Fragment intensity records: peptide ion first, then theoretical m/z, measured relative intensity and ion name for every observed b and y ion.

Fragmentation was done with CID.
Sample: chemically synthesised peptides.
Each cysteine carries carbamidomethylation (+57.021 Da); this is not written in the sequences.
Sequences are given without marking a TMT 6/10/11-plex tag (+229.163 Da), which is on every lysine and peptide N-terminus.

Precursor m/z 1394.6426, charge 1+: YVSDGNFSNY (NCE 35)
1213.569 : 0.50 [b9]
1099.526 : 0.25 [b8]
1012.494 : 0.39 [b7]
1002.416 : 0.03 [y9]
903.348 : 0.02 [y8]
865.425 : 0.31 [b6]
751.382 : 0.07 [b5]
694.361 : 1.00 [b4]
579.334 : 0.08 [b3]
492.302 : 0.15 [b2]
393.234 : 0.03 [b1]

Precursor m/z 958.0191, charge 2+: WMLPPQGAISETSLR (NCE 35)
1740.919 : 0.01 [b14]
1540.803 : 0.01 [b12]
1499.789 : 0.08 [y14]
1439.755 : 0.02 [b11]
1368.748 : 0.12 [y13]
1255.664 : 1.00 [y12]
1223.681 : 0.02 [b9]
1158.611 : 0.09 [y11]
1110.597 : 0.01 [b8]
1061.559 : 0.02 [y10]
1039.560 : 0.01 [b7]
982.538 : 0.02 [b6]
933.500 : 0.04 [y9]
876.479 : 0.02 [y8]
805.441 : 0.02 [y7]
757.427 : 0.02 [b4]
692.357 : 0.03 [y6]
660.374 : 0.49 [b3]
628.336 : 0.05 [y12++]
547.290 : 0.40 [b2]
476.283 : 0.03 [y4]
416.250 : 0.18 [b1]

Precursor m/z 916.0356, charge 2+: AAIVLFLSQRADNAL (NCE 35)
1530.864 : 0.12 [y14]
1459.827 : 0.14 [y13]
1346.743 : 0.33 [y12]
1328.825 : 0.05 [b10]
1247.674 : 0.35 [y11]
1172.724 : 0.02 [b9]
1134.590 : 0.33 [y10]
1044.666 : 0.14 [b8]
987.522 : 0.21 [y9]
957.633 : 0.21 [b7]
874.438 : 0.30 [y8]
850.488 : 0.63 [b14++]
844.549 : 0.33 [b6]
814.970 : 0.47 [b13++]
787.406 : 0.37 [y7]
765.936 : 0.33 [y14++]
757.948 : 1.00 [b12++]
700.435 : 0.09 [b11++]
697.481 : 0.49 [b5]
673.875 : 0.05 [y12++]
664.916 : 0.14 [b10++]
659.347 : 0.07 [y6]
584.397 : 0.37 [b4]
485.328 : 0.40 [b3]
372.244 : 0.30 [b2]
301.207 : 0.14 [b1]

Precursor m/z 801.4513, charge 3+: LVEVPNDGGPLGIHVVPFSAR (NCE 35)
1490.842 : 0.13 [b13]
1406.790 : 0.02 [y14]
1377.758 : 0.06 [b12]
1320.736 : 0.07 [b11]
1292.747 : 0.04 [y12]
1195.695 : 0.02 [y11]
1114.617 : 0.07 [b20++]
1110.599 : 0.33 [b9]
1082.611 : 0.22 [y10]
1079.099 : 0.02 [b19++]
1053.578 : 0.07 [b8]
1035.583 : 0.04 [b18++]
1030.550 : 0.12 [y20++]
1025.589 : 0.10 [y9]
996.556 : 0.44 [b7]
981.016 : 0.06 [y19++]
916.494 : 0.13 [y18++]
913.522 : 1.00 [b16++]
912.505 : 0.68 [y8]
881.529 : 0.04 [b6]
866.960 : 0.27 [y17++]
863.988 : 0.60 [b15++]
818.434 : 0.01 [y16++]
814.454 : 0.25 [b14++]
775.446 : 0.47 [y7]
767.486 : 0.03 [b5]
761.412 : 0.05 [y15++]
703.899 : 0.88 [y14++]
676.378 : 0.56 [y6]
675.388 : 0.10 [y13++]
670.434 : 0.55 [b4]
646.877 : 0.23 [y12++]
598.351 : 0.01 [y11++]
577.309 : 0.82 [y5]
571.365 : 0.22 [b3]
541.809 : 0.10 [y10++]
513.298 : 0.03 [y9++]
480.257 : 0.01 [y4]
456.756 : 0.21 [y8++]
442.323 : 0.07 [b2]
343.254 : 0.06 [b1]
333.188 : 0.02 [y3]

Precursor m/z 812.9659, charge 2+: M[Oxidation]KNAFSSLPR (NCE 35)
1450.813 : 0.24 [b9]
1353.760 : 0.41 [b8]
1248.726 : 0.53 [y9]
1240.676 : 0.12 [b7]
1153.644 : 0.18 [b6]
1066.612 : 0.12 [b5]
919.544 : 0.18 [b4]
891.468 : 0.35 [y8]
848.506 : 0.12 [b3]
777.425 : 0.88 [y7]
734.464 : 1.00 [b2]
725.910 : 0.12 [b9++]
706.388 : 0.88 [y6]
677.384 : 0.88 [b8++]
624.867 : 0.53 [y9++]
620.842 : 0.18 [b7++]
577.326 : 0.18 [b6++]
559.320 : 0.24 [y5]
472.288 : 0.41 [y4]
385.256 : 0.29 [y3]
377.206 : 0.06 [b1]
272.172 : 0.29 [y2]

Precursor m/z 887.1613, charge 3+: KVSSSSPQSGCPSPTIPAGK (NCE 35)
1747.905 : 0.02 [b13]
1563.820 : 0.11 [b11]
1403.789 : 0.04 [b10]
1400.740 : 0.03 [y12]
1346.768 : 0.03 [b9]
1313.708 : 0.03 [y11]
1259.736 : 0.06 [b8]
1256.687 : 0.02 [y10]
1142.604 : 0.01 [b19++]
1114.093 : 0.01 [b18++]
1096.656 : 0.43 [y9]
1078.575 : 0.02 [b17++]
1037.028 : 0.01 [y19++]
1034.625 : 0.12 [b6]
1030.048 : 0.32 [b16++]
999.604 : 0.05 [y8]
973.506 : 0.20 [b15++]
947.593 : 0.02 [b5]
943.978 : 0.01 [y17++]
922.982 : 0.01 [b14++]
912.572 : 0.27 [y7]
874.456 : 0.16 [b13++]
860.561 : 0.08 [b4]
856.946 : 0.04 [y15++]
830.940 : 0.04 [b12++]
815.519 : 0.04 [y6]
813.430 : 0.17 [y14++]
782.414 : 0.91 [b11++]
773.529 : 0.05 [b3]
764.903 : 0.02 [y13++]
714.471 : 0.09 [y5]
702.398 : 0.07 [b10++]
700.874 : 0.02 [y12++]
686.497 : 0.02 [b2]
673.888 : 0.06 [b9++]
657.358 : 0.02 [y11++]
630.372 : 0.09 [b8++]
628.847 : 0.04 [y10++]
601.387 : 1.00 [y4]
587.428 : 0.03 [b1]
548.832 : 0.06 [y9++]
517.816 : 0.03 [b6++]
504.334 : 0.03 [y3]
474.300 : 0.01 [b5++]
456.789 : 0.04 [y7++]
433.297 : 0.05 [y2]
430.784 : 0.01 [b4++]
376.276 : 0.04 [y1]
294.218 : 0.01 [b1++]